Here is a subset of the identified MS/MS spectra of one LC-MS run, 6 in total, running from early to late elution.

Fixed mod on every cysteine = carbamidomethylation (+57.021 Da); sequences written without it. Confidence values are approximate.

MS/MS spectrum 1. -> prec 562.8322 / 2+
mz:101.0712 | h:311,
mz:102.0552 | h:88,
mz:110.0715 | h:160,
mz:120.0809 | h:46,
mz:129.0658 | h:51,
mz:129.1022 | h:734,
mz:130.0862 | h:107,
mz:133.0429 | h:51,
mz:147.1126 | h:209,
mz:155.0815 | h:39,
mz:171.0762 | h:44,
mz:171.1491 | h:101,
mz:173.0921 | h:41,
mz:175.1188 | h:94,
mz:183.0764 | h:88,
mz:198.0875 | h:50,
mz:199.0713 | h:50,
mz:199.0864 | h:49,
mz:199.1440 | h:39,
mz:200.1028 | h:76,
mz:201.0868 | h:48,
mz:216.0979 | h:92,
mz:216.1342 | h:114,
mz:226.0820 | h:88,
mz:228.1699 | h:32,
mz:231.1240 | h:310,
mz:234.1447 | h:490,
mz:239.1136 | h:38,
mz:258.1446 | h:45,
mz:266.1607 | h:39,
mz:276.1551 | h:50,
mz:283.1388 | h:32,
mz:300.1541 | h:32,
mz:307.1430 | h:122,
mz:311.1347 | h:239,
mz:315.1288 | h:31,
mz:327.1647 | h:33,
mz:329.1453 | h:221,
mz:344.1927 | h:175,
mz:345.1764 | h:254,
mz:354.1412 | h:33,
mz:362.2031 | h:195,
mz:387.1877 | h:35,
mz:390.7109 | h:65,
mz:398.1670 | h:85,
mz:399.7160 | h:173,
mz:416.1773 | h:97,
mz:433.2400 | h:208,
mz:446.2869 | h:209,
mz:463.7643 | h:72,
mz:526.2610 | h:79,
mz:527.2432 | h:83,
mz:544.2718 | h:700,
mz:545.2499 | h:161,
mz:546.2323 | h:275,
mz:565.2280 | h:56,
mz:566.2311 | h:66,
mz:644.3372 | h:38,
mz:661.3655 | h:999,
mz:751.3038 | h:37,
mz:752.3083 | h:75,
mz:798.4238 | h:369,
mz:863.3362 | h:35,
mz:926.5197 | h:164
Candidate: VVKHPIFER [highly likely]
Interpreted peaks:
immonium E: 102.06
immonium H: 110.07
immonium F: 120.08
a2: 171.15
y1: 175.12
b2: 199.14
y6-H2O++: 390.71
y6++: 399.72
b4-H2O: 446.29
y7++: 463.76
y5-NH3: 644.34
y5: 661.37
y6: 798.42
y7: 926.52

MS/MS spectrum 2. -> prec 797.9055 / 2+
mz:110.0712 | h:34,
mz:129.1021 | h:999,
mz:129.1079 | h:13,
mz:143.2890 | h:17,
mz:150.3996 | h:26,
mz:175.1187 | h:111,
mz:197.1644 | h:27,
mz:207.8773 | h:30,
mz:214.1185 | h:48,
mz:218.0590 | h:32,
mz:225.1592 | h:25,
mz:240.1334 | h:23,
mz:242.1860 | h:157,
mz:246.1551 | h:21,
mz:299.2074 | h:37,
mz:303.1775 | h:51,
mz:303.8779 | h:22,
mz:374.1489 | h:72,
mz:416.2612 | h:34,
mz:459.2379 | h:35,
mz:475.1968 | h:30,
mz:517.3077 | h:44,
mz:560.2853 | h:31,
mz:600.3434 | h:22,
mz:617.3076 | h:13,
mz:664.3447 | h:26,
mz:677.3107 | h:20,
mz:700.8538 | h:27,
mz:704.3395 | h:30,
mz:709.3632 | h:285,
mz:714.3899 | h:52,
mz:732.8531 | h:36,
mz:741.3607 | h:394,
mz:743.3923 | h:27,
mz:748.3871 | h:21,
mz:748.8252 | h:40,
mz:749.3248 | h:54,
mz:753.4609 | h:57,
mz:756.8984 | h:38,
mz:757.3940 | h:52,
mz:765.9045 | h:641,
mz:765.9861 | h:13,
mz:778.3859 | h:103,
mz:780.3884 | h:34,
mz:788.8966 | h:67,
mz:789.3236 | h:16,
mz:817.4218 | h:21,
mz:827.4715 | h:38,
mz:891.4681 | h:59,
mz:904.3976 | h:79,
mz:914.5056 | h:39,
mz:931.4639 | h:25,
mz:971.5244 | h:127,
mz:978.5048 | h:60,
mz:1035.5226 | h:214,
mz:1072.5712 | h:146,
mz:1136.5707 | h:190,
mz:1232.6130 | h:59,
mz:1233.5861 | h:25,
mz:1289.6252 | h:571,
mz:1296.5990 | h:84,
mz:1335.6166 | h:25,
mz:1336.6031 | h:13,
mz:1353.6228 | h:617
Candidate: IKGCTGSLNM[Oxidation]TLQR [almost certain]
Interpreted peaks:
y1: 175.12
b2-NH3: 225.16
b2: 242.19
b3: 299.21
y2: 303.18
y3: 416.26
b4: 459.24
y4: 517.31
b5: 560.29
y5-CH4SO: 600.34
b6: 617.31
y5: 664.34
y12++: 677.31
b7: 704.34
y13-CH4SO++: 709.36
y6-CH4SO: 714.39
y13-NH3++: 732.85
y13++: 741.36
parent-CH4SO++: 765.90
y6: 778.39
parent-H2O++: 788.90
b8: 817.42
y7-CH4SO: 827.47
y7: 891.47
y8-CH4SO: 914.51
b9: 931.46
y9-CH4SO: 971.52
y8: 978.50
y9: 1035.52
y10-CH4SO: 1072.57
y10: 1136.57
y12-CH4SO: 1289.63
y11: 1296.60
y12-H2O: 1335.62
y12-NH3: 1336.60
y12: 1353.62

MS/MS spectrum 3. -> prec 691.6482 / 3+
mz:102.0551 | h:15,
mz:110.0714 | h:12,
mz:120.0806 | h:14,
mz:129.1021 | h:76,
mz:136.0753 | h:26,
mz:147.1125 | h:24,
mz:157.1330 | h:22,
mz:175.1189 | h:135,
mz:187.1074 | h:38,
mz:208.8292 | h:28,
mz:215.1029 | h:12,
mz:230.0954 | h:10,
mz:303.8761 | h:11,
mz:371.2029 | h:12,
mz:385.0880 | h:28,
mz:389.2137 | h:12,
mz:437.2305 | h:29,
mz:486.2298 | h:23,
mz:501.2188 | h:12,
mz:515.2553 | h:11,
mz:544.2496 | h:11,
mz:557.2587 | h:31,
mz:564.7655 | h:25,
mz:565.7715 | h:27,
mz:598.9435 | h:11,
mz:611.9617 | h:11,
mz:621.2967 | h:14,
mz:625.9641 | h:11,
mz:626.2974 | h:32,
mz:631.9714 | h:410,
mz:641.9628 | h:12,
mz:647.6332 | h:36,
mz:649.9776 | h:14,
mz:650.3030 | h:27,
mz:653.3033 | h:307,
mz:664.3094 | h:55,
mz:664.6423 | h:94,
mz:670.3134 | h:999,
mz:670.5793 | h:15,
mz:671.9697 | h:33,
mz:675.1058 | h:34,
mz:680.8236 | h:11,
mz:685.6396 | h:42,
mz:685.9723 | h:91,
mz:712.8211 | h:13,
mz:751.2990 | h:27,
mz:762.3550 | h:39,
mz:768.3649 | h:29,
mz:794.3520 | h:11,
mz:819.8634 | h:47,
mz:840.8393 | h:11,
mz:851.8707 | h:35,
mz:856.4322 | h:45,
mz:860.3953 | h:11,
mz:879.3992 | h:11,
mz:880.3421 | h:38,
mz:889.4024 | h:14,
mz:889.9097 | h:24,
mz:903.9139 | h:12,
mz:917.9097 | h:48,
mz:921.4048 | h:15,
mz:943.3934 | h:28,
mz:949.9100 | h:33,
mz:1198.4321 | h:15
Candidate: DVRDYFM[Oxidation]PCPGRGHGHR [highly likely]
Interpreted peaks:
immonium H: 110.07
immonium F: 120.08
immonium Y: 136.08
y1: 175.12
a2: 187.11
b2: 215.10
b3: 371.20
y8++: 437.23
b4: 486.23
y10-NH3++: 557.26
y10++: 565.77
y16+++: 653.30
parent-CH4SO+++: 670.31
y12-CH4SO++: 680.82
parent-H2O+++: 685.64
parent-NH3+++: 685.97
y12++: 712.82
y13-CH4SO++: 762.36
y13++: 794.35
y14-CH4SO++: 819.86
y14++: 851.87
y8-NH3: 856.43
b7-CH4SO: 879.40
y15-NH3++: 921.40
b7: 943.39
b16++: 949.91

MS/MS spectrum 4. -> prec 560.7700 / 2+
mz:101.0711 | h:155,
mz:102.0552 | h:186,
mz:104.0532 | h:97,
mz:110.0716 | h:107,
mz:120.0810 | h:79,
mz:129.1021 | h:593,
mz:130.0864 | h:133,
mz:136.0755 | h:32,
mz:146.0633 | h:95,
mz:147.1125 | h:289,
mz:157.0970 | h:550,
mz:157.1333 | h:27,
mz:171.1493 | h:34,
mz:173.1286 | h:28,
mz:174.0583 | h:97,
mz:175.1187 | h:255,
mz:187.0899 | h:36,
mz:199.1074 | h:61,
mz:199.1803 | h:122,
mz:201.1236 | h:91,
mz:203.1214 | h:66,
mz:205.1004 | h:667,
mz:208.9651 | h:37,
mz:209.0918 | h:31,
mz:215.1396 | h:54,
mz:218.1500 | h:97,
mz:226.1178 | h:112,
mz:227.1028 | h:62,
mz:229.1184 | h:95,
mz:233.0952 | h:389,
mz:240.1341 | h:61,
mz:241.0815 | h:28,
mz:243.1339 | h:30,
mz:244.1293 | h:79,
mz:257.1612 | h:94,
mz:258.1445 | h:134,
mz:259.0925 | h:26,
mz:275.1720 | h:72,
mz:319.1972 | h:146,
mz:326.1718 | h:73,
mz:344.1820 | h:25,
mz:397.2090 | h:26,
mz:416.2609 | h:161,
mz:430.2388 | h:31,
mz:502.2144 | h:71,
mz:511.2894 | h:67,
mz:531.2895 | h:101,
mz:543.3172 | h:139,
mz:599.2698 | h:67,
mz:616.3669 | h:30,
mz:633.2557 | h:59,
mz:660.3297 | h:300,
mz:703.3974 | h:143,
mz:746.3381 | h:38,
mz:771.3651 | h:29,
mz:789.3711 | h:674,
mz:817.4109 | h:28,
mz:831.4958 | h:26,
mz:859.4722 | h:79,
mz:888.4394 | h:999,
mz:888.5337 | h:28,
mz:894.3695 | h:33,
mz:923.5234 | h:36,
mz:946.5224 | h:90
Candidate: TMVEEDLQR [almost certain]
Interpreted peaks:
immonium Q: 101.07
immonium E: 102.06
immonium M: 104.05
y1: 175.12
VE-CO internal: 201.12
a2: 205.10
VE internal: 229.12
b2: 233.10
EE-H2O internal: 241.08
EE internal: 259.09
y3: 416.26
y4: 531.29
y5: 660.33
y6-H2O: 771.37
y6: 789.37
y7: 888.44

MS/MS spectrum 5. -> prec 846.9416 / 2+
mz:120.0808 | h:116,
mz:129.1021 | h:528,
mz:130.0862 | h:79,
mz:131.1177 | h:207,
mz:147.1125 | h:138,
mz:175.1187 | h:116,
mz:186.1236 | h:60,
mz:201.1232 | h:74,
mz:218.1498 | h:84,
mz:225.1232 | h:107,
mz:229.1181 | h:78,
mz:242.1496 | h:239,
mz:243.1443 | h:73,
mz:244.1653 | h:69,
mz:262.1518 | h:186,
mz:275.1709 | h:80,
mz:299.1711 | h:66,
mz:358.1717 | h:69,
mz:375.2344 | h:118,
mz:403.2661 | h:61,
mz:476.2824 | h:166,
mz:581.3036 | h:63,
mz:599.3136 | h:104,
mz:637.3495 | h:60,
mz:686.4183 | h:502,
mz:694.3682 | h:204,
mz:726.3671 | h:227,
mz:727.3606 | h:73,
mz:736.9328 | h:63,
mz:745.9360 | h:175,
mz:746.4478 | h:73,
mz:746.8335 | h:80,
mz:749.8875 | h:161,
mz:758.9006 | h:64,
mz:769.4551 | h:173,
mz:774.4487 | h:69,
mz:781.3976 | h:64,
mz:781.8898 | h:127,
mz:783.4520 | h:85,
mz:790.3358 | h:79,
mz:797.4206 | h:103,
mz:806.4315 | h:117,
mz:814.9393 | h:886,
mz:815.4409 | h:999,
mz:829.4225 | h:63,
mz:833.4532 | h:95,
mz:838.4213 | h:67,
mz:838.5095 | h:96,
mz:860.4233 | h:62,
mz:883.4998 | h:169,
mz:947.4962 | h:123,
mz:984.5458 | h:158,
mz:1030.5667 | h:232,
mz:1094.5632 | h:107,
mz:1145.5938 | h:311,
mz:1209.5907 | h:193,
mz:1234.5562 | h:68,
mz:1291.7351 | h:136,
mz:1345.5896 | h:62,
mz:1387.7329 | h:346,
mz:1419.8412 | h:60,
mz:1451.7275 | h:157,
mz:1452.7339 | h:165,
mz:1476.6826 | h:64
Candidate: LQGGKDFNM[Oxidation]PLTISR [almost certain]
Interpreted peaks:
immonium F: 120.08
y1: 175.12
GK internal: 186.12
IS internal: 201.12
b2-NH3: 225.12
b2: 242.15
GGK internal: 243.14
y2: 262.15
b3: 299.17
GGKD internal: 358.17
y3: 375.23
y4: 476.28
b6-H2O: 581.30
b6: 599.31
y6: 686.42
y13-CH4SO++: 694.37
y13++: 726.37
y7-CH4SO: 769.46
y14-H2O++: 781.40
y14-NH3++: 781.89
parent-CH4SO++: 814.94
y7-H2O: 815.44
y7: 833.45
parent-NH3++: 838.42
b8: 860.42
y8-CH4SO: 883.50
y8: 947.50
y9-CH4SO: 1030.57
y9: 1094.56
y10-CH4SO: 1145.59
y10: 1209.59
y13-CH4SO: 1387.73
y13: 1451.73
y13 isotope: 1452.73

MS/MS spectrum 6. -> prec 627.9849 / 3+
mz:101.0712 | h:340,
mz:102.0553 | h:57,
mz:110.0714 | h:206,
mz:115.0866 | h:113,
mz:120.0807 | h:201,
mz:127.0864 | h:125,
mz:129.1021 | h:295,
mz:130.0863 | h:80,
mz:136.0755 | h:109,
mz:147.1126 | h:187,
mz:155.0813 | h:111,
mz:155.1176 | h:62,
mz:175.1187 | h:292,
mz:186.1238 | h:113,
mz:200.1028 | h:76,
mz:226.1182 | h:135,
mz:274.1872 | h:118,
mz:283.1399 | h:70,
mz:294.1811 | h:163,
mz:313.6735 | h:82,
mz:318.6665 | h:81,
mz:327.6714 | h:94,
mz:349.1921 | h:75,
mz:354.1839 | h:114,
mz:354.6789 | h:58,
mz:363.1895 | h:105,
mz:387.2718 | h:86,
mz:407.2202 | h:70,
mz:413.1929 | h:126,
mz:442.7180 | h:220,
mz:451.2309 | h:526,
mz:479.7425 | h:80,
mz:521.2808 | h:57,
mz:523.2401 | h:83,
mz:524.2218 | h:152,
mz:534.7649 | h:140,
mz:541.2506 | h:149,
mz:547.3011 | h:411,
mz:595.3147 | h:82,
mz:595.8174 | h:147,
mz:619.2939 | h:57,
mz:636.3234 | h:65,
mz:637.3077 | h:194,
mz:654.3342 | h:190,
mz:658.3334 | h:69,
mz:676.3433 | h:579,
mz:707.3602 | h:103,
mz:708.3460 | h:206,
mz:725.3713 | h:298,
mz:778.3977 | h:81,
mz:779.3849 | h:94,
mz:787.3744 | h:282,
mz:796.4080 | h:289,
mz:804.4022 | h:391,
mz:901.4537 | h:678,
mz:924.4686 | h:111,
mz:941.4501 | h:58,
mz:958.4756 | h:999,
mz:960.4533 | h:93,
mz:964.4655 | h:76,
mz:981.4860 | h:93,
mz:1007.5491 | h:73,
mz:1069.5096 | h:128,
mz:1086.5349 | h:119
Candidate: QFHQLAAQGPQECLVR [almost certain]
Interpreted peaks:
a1: 101.07
immonium E: 102.06
immonium H: 110.07
immonium F: 120.08
GP-CO internal: 127.09
GP internal: 155.08
y1: 175.12
AQ internal: 200.10
PQ internal: 226.12
y2: 274.19
QGP internal: 283.14
b5-H2O++: 318.67
b5++: 327.67
b6-H2O++: 354.18
b6-NH3++: 354.68
b6++: 363.19
y3: 387.27
b3: 413.19
y7-NH3++: 442.72
y7++: 451.23
y8++: 479.74
b4-H2O: 523.24
b4-NH3: 524.22
y9-H2O++: 534.76
b4: 541.25
y4: 547.30
b5-H2O: 636.32
b5-NH3: 637.31
b5: 654.33
y5-H2O: 658.33
y5: 676.34
b6-H2O: 707.36
b6-NH3: 708.35
b6: 725.37
b7-H2O: 778.40
b7-NH3: 779.38
y6-NH3: 787.37
b7: 796.41
y6: 804.40
y7: 901.45
b8: 924.47
y8-NH3: 941.45
y8: 958.48
b9-NH3: 964.47
b9: 981.49
y9-NH3: 1069.51
y9: 1086.53

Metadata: The sample is from Homo sapiens. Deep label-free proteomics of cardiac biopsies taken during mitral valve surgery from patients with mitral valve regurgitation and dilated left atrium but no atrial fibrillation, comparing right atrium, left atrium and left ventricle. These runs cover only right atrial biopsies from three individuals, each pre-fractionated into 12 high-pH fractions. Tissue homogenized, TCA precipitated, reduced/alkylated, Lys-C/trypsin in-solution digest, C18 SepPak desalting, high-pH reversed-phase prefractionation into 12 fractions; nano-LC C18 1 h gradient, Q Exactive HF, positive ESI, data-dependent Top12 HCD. The sample: material: right atrium biopsy; clinical group: mitral valve regurgitation; fraction: 5. Digest: trypsin. MS2 fragmentation method: HCD.